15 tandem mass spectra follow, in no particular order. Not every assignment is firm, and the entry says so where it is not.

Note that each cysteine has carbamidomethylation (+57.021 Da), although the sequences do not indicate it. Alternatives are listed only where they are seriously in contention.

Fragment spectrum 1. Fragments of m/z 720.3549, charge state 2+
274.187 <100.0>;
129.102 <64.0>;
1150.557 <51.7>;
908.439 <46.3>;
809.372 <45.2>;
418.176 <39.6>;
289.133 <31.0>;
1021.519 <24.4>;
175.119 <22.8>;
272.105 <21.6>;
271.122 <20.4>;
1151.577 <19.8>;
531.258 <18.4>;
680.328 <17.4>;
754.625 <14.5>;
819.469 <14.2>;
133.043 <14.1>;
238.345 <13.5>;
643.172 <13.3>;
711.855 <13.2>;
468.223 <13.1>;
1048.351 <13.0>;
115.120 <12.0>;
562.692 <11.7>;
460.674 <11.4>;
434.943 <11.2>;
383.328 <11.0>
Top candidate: CKELVEAGYDVR with an M+1 precursor, 0.99
Calculated monoisotopic mass: 1437.6922 Da | Organism: Homo sapiens | Precursor neutral mass: 1438.695 Da (M+1 peak)
Peak identities:
- 133.043: a1
- 175.119: y1
- 271.122: b2-H2O
- 272.105: b2-NH3
- 274.187: y2
- 289.133: b2
- 418.176: b3
- 531.258: b4
- 680.328: y6
- 809.372: y7
- 908.439: y8
- 1021.519: y9
- 1150.557: y10
- 1151.577: y10 iso1

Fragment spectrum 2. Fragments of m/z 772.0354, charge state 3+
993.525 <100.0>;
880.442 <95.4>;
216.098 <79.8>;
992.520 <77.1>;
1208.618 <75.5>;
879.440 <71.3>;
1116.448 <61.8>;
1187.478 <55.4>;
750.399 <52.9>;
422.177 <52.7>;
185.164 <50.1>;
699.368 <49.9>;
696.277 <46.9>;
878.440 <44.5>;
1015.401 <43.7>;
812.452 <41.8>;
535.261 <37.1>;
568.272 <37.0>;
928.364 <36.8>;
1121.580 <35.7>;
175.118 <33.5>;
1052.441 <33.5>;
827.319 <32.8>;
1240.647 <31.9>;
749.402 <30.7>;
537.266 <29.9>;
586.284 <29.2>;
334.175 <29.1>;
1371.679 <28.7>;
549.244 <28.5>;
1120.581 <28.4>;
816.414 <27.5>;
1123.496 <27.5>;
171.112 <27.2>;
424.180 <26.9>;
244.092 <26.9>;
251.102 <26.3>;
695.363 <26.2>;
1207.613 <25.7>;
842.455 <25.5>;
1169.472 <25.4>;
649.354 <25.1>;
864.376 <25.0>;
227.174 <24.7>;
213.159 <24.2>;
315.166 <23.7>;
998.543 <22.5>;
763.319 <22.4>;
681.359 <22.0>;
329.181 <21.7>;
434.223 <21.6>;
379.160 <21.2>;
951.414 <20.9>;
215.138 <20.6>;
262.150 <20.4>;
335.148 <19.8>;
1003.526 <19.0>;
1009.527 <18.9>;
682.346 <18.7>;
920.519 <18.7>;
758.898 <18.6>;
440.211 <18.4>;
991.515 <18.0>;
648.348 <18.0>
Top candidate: AGDQTLLISQVATSTMM(ox)DVCR with an M+1 precursor, 0.95
Calculated monoisotopic mass: 2312.0811 Da | Organism: Homo sapiens | Precursor neutral mass: 2313.084 Da (M+1 peak)
Peak identities:
- 175.118: y1
- 216.098: a3
- 244.092: b3
- 315.166: internal-SQV
- 329.181: internal-ISQ
- 335.148: y2
- 434.223: y3
- 549.244: y4
- 568.272: b6-H2O
- 586.284: b6
- 681.359: b7-H2O
- 682.346: b7-NH3
- 696.277: y5
- 699.368: b7
- 763.319: y6-CH4SO
- 812.452: b8
- 827.319: y6
- 864.376: y7-CH4SO
- 928.364: y7
- 1009.527: b10-H2O
- 1015.401: y8
- 1052.441: y9-CH4SO
- 1116.448: y9
- 1123.496: y10-CH4SO
- 1169.472: y10-H2O
- 1187.478: y10

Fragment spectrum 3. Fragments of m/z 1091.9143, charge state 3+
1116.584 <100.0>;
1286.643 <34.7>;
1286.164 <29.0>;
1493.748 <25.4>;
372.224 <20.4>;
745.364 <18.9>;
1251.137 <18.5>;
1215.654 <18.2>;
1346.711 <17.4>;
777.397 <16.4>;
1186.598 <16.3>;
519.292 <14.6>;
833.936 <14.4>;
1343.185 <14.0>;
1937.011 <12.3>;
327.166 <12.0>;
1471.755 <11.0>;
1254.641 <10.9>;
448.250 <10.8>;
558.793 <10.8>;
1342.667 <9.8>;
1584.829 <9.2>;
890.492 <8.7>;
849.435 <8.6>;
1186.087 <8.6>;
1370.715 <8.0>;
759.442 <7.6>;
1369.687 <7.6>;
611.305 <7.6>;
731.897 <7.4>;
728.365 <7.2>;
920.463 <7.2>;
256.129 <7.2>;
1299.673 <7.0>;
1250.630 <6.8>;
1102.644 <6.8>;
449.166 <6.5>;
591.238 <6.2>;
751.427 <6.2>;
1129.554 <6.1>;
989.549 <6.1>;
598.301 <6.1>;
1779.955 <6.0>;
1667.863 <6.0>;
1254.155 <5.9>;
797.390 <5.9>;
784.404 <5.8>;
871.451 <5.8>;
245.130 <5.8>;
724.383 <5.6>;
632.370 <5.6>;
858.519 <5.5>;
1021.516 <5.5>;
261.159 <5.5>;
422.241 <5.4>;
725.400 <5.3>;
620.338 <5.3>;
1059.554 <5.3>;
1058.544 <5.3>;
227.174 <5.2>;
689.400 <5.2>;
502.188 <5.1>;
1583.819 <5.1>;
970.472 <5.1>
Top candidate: VLHAPLQVMLSGCFLIFMVPVACGLFPQK with an M+1 precursor, 0.99
Calculated monoisotopic mass: 3271.7146 Da | Organism: Homo sapiens | Precursor neutral mass: 3272.721 Da (M+1 peak)
Peak identities:
- 227.174: internal-LI
- 245.130: internal-ML
- 261.159: internal-FL
- 372.224: y3
- 519.292: y4
- 558.793: y10(2+)
- 598.301: internal-PVACGL
- 632.370: y5
- 689.400: y6
- 759.442: b7
- 777.397: b14(2+)
- 833.936: b15(2+)
- 849.435: y7
- 858.519: b8
- 890.492: b16(2+)
- 920.463: y8
- 989.549: b9
- 1058.544: y28(3+)
- 1102.644: b10
- 1116.584: y10
- 1215.654: y11
- 1346.711: y12
- 1369.687: y24-NH3(2+)
- 1493.748: y13
- 1779.955: b16

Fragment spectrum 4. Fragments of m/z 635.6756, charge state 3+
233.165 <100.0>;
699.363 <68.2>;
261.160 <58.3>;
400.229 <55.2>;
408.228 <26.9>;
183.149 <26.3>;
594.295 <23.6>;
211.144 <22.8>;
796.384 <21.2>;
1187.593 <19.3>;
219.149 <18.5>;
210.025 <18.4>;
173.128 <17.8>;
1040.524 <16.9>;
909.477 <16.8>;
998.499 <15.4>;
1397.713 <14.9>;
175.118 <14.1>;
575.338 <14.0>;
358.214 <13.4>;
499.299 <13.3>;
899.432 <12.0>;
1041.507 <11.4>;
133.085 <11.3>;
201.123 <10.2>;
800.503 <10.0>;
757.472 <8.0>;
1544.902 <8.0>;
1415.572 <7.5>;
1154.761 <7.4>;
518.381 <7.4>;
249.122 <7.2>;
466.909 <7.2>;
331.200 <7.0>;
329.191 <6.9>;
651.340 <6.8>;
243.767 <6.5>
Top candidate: FLFVPLFMLCHVPQR with an M+1 precursor, 0.99
Calculated monoisotopic mass: 1903.0001 Da | Organism: Homo sapiens | Precursor neutral mass: 1904.005 Da (M+1 peak)
Peak identities:
- 175.118: y1
- 183.149: internal-PL-CO
- 211.144: internal-PL
- 233.165: a2
- 261.160: b2
- 358.214: internal-PLF
- 400.229: y3
- 408.228: b3
- 499.299: y4
- 594.295: y9(2+)
- 699.363: y11(2+)
- 796.384: y6
- 909.477: y7
- 1040.524: y8
- 1187.593: y9
- 1397.713: y11

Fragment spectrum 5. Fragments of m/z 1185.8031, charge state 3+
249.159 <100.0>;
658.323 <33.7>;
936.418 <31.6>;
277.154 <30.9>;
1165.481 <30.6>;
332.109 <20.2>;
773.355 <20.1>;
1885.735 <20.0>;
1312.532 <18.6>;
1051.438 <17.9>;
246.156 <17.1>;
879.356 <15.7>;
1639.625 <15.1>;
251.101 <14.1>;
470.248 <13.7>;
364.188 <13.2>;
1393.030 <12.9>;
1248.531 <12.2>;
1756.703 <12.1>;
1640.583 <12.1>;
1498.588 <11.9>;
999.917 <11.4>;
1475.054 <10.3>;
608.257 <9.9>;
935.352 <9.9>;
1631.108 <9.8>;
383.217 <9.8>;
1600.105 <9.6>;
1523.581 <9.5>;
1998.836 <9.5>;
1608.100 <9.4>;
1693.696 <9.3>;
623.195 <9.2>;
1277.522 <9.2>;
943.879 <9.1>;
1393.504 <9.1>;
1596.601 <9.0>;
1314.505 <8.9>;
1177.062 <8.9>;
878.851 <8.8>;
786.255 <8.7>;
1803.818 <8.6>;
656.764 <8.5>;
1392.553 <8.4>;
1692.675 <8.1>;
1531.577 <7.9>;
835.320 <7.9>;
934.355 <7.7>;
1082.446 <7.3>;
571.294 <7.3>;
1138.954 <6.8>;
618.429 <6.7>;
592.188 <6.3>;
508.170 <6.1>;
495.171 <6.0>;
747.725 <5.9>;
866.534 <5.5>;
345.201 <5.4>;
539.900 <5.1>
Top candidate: LYSEDYDDNYDYLESGNWM(ox)NDYDSTSHAR with an M+1 precursor, 0.99
Calculated monoisotopic mass: 3553.3801 Da | Organism: Homo sapiens | Precursor neutral mass: 3554.387 Da (M+1 peak)
Peak identities:
- 246.156: y2
- 249.159: a2
- 251.101: internal-YS
- 277.154: b2
- 332.109: internal-SED
- 364.188: b3
- 383.217: y3
- 470.248: y4
- 495.171: internal-YSED
- 508.170: internal-YDDN
- 571.294: y5
- 608.257: b5
- 656.764: y11(2+)
- 658.323: y6
- 773.355: y7
- 878.851: y15(2+)
- 879.356: y15(2+) iso1
- 934.355: y16-H2O(2+)
- 936.418: y8
- 999.917: y17(2+)
- 1051.438: y9
- 1138.954: y19(2+)
- 1165.481: y10
- 1248.531: y11-CH4SO
- 1277.522: y21(2+)
- 1312.532: y11
- 1392.553: y23(2+)
- 1393.504: b11
- 1498.588: y12
- 1531.577: y25(2+)
- 1631.108: y27-NH3(2+)
- 1639.625: y27(2+)
- 1756.703: y15
- 1885.735: b15
- 1998.836: y17

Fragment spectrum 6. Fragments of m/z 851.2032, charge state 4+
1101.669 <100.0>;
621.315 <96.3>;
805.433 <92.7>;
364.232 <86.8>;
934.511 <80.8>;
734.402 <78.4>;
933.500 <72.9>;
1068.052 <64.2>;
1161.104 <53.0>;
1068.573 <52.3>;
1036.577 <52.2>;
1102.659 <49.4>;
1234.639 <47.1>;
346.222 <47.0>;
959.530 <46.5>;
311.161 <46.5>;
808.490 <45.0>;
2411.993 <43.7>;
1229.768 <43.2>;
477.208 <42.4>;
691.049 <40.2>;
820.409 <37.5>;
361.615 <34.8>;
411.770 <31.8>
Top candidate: unassigned
Precursor neutral mass: 3400.784 Da

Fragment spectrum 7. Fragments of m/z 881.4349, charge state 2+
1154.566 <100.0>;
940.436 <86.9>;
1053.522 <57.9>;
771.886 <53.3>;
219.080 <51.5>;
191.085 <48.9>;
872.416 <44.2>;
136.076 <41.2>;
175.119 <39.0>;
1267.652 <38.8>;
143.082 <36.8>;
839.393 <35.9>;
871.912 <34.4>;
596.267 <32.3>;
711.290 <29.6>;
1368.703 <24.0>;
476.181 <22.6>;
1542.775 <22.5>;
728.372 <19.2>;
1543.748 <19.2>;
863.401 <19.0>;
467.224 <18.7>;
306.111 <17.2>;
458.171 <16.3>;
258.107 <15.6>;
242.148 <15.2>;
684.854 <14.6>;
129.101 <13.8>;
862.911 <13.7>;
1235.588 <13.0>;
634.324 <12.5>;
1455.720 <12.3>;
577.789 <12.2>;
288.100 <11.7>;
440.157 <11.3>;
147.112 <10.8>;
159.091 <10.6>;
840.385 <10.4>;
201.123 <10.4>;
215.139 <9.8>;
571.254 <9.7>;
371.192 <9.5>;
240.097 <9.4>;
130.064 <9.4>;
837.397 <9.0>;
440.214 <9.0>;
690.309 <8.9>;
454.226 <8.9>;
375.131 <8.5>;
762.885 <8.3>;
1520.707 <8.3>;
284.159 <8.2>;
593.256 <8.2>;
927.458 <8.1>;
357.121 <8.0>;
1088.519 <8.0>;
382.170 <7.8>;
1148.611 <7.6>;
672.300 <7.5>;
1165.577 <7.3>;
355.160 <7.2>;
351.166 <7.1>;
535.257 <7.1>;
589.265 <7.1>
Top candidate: no reliable match
Precursor neutral mass: 1760.855 Da

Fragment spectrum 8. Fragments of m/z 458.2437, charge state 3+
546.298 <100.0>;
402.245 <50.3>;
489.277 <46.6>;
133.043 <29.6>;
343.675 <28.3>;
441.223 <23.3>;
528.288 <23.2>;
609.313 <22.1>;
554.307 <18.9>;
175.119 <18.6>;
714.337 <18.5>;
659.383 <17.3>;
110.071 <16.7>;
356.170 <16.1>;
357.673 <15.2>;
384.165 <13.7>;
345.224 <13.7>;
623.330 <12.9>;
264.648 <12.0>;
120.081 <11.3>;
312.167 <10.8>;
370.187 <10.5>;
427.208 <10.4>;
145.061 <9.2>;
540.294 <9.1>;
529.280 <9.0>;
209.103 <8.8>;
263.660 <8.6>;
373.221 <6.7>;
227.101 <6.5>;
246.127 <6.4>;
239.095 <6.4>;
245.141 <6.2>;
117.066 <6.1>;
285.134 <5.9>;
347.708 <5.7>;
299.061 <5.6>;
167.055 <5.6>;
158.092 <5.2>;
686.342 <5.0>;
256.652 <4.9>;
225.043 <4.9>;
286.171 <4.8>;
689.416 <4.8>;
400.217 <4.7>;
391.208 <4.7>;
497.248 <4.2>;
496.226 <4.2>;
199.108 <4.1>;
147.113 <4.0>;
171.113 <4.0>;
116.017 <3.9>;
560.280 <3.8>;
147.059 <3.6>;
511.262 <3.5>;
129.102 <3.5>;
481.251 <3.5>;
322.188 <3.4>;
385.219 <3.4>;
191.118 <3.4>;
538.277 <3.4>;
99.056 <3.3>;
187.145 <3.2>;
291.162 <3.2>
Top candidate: no peptide assigned
Precursor neutral mass: 1371.709 Da

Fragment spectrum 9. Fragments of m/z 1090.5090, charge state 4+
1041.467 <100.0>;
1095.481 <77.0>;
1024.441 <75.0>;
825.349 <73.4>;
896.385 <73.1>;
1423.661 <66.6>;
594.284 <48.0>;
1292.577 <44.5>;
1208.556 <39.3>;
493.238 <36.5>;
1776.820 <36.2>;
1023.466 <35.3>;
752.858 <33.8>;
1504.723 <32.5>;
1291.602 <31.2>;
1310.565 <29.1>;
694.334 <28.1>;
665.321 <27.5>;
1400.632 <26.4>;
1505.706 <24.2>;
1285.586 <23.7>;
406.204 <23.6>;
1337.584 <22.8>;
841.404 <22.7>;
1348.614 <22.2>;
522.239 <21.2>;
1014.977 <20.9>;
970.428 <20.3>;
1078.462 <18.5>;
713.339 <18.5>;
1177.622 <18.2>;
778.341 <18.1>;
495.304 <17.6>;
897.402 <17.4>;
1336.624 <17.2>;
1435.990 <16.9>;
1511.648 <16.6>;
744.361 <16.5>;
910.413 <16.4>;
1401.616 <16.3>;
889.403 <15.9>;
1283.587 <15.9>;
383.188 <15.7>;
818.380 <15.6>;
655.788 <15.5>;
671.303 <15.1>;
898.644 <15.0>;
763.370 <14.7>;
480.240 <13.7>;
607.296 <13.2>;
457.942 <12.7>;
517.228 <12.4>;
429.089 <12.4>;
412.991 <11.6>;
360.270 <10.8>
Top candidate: not identified
Precursor neutral mass: 4358.007 Da

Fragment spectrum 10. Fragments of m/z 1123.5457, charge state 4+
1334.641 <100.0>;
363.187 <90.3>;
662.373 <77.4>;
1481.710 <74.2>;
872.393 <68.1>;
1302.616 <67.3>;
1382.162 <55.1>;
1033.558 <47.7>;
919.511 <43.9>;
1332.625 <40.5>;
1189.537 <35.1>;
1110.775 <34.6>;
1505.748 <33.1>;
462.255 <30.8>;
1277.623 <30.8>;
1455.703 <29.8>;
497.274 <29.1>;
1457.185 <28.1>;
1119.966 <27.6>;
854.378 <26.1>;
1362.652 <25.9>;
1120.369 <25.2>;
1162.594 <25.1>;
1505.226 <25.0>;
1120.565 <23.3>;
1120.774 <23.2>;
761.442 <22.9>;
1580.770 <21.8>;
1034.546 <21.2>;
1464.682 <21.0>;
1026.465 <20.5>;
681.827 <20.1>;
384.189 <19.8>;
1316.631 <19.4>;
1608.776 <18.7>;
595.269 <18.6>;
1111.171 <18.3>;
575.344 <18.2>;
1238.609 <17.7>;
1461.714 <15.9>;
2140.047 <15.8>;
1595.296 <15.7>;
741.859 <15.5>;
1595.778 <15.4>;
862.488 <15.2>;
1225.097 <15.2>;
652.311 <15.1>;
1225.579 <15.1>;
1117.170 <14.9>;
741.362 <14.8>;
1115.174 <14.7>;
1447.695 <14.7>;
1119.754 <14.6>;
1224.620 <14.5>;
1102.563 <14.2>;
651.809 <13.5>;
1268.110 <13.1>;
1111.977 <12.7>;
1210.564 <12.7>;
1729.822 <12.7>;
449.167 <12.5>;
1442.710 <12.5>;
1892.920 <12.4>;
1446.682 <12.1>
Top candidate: PASQIGCSAPGYLPTSLAWHPQQSEVFVFGDENGTVSLVDTK with an M+1 precursor, 0.99
Calculated monoisotopic mass: 4489.1536 Da | Organism: Homo sapiens | Precursor neutral mass: 4490.154 Da (M+1 peak)
Peak identities:
- 363.187: y3
- 384.189: b4
- 449.167: internal-FGDE
- 462.255: y4
- 497.274: b5
- 575.344: y5
- 662.373: y6
- 741.362: y14(2+)
- 741.859: y14(2+) iso1
- 761.442: y7
- 854.378: b9-H2O
- 862.488: y8
- 872.393: b9
- 919.511: y9
- 1026.465: b11
- 1033.558: y10
- 1034.546: y10 iso1
- 1162.594: y11
- 1189.537: b12
- 1268.110: b24(2+)
- 1277.623: y12
- 1302.616: b13
- 1316.631: y13-H2O
- 1332.625: b25(2+)
- 1334.641: y13
- 1382.162: b26(2+)
- 1446.682: b27-H2O(2+)
- 1455.703: b27(2+)
- 1464.682: y14-NH3
- 1481.710: y14
- 1505.226: b28(2+)
- 1505.748: b28(2+) iso1
- 1580.770: y15

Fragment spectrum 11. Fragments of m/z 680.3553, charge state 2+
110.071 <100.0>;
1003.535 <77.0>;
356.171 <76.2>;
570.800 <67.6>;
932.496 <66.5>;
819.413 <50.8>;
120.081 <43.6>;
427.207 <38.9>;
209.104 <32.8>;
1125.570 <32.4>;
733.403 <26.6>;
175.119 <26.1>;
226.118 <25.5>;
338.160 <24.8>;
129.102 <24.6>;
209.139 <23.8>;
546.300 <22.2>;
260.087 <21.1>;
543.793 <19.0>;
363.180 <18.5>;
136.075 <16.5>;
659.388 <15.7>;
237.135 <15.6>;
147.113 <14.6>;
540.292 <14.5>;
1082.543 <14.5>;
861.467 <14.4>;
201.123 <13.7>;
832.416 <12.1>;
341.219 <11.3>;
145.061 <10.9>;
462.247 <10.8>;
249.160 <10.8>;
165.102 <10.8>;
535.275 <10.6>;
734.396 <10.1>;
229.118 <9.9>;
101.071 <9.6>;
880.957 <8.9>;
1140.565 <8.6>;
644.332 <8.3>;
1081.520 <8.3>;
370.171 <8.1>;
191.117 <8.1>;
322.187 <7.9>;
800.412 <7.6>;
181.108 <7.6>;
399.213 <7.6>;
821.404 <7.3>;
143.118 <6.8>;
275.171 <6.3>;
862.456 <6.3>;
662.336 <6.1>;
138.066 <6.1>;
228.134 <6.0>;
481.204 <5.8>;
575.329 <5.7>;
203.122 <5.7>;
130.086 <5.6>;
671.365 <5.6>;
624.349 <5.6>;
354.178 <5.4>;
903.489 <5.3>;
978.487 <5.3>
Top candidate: no confident match
Precursor neutral mass: 1358.696 Da

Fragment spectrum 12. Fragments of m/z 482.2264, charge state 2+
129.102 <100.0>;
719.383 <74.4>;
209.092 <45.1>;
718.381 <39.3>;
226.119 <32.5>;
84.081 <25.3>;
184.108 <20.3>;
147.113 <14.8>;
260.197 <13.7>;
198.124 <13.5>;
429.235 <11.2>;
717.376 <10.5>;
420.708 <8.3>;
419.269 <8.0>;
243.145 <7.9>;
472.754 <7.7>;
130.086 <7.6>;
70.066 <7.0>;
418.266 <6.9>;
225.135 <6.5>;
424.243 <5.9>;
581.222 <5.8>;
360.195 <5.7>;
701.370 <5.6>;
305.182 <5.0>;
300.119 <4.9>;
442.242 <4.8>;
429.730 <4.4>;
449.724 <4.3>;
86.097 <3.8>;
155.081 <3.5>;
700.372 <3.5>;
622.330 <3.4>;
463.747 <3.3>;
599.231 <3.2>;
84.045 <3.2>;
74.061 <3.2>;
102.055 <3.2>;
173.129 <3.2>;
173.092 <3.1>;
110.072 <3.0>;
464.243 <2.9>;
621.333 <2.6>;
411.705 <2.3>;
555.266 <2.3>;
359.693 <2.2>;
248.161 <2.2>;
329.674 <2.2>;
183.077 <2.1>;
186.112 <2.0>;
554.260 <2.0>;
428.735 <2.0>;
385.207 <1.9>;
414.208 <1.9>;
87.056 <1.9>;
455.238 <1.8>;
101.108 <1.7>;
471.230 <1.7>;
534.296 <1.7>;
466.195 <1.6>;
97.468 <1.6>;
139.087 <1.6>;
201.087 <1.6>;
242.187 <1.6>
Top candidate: no reliable match
Precursor neutral mass: 962.438 Da

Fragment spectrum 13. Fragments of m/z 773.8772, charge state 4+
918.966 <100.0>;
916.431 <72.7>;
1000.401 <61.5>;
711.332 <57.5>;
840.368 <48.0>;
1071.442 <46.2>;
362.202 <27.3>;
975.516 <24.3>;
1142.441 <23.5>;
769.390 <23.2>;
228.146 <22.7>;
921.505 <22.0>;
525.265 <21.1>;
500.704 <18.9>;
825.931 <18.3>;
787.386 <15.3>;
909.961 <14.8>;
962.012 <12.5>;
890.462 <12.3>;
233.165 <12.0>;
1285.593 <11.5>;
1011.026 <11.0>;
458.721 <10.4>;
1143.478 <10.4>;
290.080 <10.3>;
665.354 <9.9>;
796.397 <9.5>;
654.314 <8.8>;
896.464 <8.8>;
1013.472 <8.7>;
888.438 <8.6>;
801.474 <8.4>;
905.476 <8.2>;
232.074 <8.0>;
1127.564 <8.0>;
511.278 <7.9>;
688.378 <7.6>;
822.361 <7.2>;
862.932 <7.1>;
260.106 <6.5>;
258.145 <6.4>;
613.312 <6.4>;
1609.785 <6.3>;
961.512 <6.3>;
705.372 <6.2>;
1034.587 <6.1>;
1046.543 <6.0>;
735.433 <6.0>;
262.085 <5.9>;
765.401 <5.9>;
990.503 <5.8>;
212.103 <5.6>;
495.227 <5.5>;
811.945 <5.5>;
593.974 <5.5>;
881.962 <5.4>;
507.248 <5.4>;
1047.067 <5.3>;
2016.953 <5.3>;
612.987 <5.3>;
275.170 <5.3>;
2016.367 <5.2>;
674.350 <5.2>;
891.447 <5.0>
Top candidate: ARPWFEEPPKAVELEGLAACEGEYSQK with an M+1 precursor, 0.99
Calculated monoisotopic mass: 3090.4757 Da | Organism: Homo sapiens | Precursor neutral mass: 3091.480 Da (M+1 peak)
Peak identities:
- 228.146: b2
- 232.074: internal-AC
- 258.145: y2-NH3
- 262.085: internal-CE-CO
- 275.170: y2
- 290.080: internal-CE
- 362.202: y3
- 458.721: b7(2+)
- 500.704: y8(2+)
- 507.248: b8(2+)
- 511.278: b4
- 525.265: y4
- 593.974: b15(3+)
- 612.987: b16(3+)
- 613.312: b16(3+) iso1
- 654.314: y5
- 674.350: b18(3+)
- 711.332: y6
- 769.390: b13(2+)
- 787.386: b6
- 822.361: y7-H2O
- 825.931: b14(2+)
- 840.368: y7
- 888.438: a7
- 890.462: b15(2+)
- 909.961: b16-H2O(2+)
- 916.431: b7
- 918.966: b16(2+)
- 975.516: b17(2+)
- 1000.401: y8
- 1011.026: b18(2+)
- 1013.472: b8
- 1046.543: b19(2+)
- 1071.442: y9

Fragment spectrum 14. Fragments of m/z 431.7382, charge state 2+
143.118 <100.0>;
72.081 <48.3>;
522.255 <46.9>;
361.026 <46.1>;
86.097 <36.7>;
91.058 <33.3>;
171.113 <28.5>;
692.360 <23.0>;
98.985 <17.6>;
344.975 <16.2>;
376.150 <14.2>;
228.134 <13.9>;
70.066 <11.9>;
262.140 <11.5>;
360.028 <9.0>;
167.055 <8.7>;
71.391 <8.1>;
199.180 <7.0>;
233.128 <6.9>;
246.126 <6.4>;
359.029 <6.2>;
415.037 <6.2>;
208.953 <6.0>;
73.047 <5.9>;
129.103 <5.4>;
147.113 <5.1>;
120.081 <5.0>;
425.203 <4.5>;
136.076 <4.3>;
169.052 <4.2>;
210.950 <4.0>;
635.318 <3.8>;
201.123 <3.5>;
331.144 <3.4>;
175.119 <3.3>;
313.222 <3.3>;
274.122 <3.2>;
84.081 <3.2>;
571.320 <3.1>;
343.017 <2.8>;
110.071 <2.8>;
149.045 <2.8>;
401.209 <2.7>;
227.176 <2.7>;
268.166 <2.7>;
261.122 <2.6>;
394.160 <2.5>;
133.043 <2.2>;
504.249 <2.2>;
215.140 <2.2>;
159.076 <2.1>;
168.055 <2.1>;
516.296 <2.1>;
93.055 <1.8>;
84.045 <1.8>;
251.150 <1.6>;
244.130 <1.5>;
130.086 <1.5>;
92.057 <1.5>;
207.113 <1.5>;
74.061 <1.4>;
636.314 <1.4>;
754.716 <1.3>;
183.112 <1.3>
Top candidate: (ac)-KGLYPDK, 0.85 or K(ac)GLYPDK, 0.05 or (ac)-KGLPYDK, 0.05
Calculated monoisotopic mass: 861.4596 Da | Organism: Homo sapiens | Precursor neutral mass: 861.462 Da
Peak identities, assuming the first:
- 70.066: immonium P
- 84.081: immonium K-NH3
- 86.097: immonium L/I
- 129.103: y1-H2O
- 130.086: y1-NH3
- 136.076: immonium Y
- 143.118: a1
- 147.113: y1
- 171.113: b1
- 228.134: b2
- 233.128: internal-YP-CO
- 244.130: y2-H2O
- 261.122: internal-YP
- 262.140: y2
- 313.222: a3
- 376.150: internal-YPD
- 504.249: y4-H2O
- 522.255: y4
- 692.360: y6

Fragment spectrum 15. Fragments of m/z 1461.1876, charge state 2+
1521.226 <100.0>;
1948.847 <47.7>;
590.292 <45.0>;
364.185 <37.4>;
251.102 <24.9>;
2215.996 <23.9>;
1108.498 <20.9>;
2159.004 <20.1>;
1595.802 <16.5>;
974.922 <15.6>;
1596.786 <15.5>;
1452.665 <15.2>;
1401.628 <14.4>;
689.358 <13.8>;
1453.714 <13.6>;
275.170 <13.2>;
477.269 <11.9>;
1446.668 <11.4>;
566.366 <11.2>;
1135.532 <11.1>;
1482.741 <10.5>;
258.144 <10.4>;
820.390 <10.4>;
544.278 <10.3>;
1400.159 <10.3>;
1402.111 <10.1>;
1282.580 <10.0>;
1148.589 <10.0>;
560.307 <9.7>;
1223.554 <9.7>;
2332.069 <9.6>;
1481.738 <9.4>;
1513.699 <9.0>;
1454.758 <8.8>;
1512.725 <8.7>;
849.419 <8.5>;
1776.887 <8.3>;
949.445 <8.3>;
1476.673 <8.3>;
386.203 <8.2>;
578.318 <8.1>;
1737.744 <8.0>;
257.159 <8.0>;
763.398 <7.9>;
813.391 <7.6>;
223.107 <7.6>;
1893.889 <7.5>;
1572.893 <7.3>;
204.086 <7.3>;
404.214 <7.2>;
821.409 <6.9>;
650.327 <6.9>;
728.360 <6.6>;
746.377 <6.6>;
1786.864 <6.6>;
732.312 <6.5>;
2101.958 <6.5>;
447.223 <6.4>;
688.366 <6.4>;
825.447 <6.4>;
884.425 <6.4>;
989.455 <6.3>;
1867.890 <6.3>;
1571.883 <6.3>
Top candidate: SYILTQGPLPNTCGHFWEMVWEQK, 0.99
Calculated monoisotopic mass: 2920.3677 Da | Organism: Homo sapiens | Precursor neutral mass: 2920.361 Da
Peak identities:
- 223.107: a2
- 251.102: b2
- 257.159: y2-H2O
- 258.144: y2-NH3
- 275.170: y2
- 364.185: b3
- 386.203: y3-H2O
- 404.214: y3
- 477.269: b4
- 560.307: b5-H2O
- 578.318: b5
- 590.292: y4
- 688.366: b6-H2O
- 689.358: y5
- 746.377: b7-NH3
- 763.398: b7
- 820.390: y6
- 949.445: y7
- 974.922: y15(2+)
- 1108.498: y18(2+)
- 1135.532: y8
- 1282.580: y9
- 1401.628: y10-H2O
- 1452.665: p-NH3(2+)
- 1476.673: y11
- 1737.744: y13
- 1786.864: b16
- 1948.847: y15
- 2101.958: b18
- 2159.004: y17
- 2215.996: y18
- 2332.069: b20

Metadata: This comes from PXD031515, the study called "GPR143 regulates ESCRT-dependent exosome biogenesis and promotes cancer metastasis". The sample under study is from Homo sapiens. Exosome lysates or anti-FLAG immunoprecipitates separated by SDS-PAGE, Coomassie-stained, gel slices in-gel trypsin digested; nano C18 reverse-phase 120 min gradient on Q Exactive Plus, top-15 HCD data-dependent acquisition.